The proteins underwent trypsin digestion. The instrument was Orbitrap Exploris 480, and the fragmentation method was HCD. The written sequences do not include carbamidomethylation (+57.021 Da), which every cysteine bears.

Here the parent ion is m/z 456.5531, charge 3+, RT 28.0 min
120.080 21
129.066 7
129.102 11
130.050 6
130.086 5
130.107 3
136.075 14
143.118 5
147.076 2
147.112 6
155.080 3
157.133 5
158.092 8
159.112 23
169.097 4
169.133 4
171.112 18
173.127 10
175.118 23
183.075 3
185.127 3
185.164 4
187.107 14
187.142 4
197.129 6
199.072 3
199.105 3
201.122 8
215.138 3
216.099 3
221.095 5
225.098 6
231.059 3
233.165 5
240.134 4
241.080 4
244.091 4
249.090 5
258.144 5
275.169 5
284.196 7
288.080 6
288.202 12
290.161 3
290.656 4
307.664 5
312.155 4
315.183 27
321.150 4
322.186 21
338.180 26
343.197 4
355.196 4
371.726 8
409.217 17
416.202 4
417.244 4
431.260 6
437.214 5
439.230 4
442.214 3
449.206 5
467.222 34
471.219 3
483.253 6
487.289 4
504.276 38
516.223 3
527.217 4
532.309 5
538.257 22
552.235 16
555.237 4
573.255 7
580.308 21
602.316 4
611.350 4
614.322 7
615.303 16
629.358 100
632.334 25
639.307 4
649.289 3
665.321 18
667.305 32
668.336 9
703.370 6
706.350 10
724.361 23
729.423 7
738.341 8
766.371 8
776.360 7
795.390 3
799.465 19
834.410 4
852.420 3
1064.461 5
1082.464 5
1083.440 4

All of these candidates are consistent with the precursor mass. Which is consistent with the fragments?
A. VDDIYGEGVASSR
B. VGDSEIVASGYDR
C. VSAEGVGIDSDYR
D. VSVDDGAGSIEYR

D fits best. b and y ions with a match: 1 for A, 1 for B, 4 for C and 12 for D.

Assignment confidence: 99%
What each peak is: {"175.12": "y(1)", "338.18": "y(2)", "467.22": "y(3)", "580.31": "y(4)", "290.66": "y(4)^2", "724.36": "y(6)", "795.39": "y(7)", "852.42": "y(8)", "1082.46": "y(10)", "187.11": "b(2)", "516.22": "b(5)", "573.26": "b(6)", "158.09": "y(1)-17", "321.15": "y(2)-17", "449.21": "y(3)-18", "706.35": "y(6)-18", "834.41": "y(8)-18", "1064.46": "y(10)-18", "169.10": "b(2)-18", "555.24": "b(6)-18", "159.11": "a(2)", "240.13": "GSI-18 internal", "244.09": "DGA internal", "258.14": "GSI internal", "288.08": "DDG internal", "136.08": "immonium Y"}